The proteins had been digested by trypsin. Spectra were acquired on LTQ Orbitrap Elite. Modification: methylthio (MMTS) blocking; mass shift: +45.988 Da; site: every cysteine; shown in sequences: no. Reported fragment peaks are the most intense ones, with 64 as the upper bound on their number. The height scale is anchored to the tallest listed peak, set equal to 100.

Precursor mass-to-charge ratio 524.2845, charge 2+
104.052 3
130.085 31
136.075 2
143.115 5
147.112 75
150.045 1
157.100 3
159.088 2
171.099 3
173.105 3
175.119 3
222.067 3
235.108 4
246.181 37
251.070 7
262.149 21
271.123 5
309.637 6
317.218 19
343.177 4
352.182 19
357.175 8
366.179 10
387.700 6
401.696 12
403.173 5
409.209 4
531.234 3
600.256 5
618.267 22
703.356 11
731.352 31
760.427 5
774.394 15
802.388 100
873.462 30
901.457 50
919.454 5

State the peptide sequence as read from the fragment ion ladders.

The neutral mass is 1046.554 Da for the 2+ precursor at m/z 524.2845.

y series, read from the C-terminus, starting from water plus a proton (19.018):
y1 147.112: +128.094 = K
y2 246.181: +99.069 = V
y3 317.218: +71.037 = A
y? 760.427: +443.209 = an open gap
Mass difference, last y ion to MH+: 287.13 = perhaps M + R, or T + W (order unknown)

Reading the b ions from the N-terminus, with a proton (1.007) as the start:
b? 403.173: +402.166 = an open gap
b? 531.234: +128.061 = Q
b? 618.267: +87.033 = S
b? 731.352: +113.085 = L/I
b? 802.388: +71.036 = A
b? 901.457: +99.069 = V
Beyond the last b ion, up to the whole peptide (MH+, less water): 128.09 = K

The complement of y 760.427 lies 115.03 from b 403.173: D

Sequence with mass gaps: (287.13 Da)DQSLAVK. I and L are not distinguished.

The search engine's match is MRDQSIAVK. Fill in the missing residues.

287.13: MR, 287.142 by calculation
Total: 1046.554 Da calculated, 1046.554 Da from the precursor.

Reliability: 99%
Ion assignments: 104.05 immonium M, 130.09 y1-NH3, 147.11 y1, 246.18 y2, 271.12 b2-NH3, 309.64 b5++, 317.22 y3, 357.18 b6-H2O++, 366.18 b6++, 401.70 b7++, 403.17 b3, 531.23 b4, 600.26 b5-H2O, 618.27 b5, 703.36 a6, 731.35 b6, 760.43 y7, 774.39 a7, 802.39 b7, 873.46 a8, 901.46 b8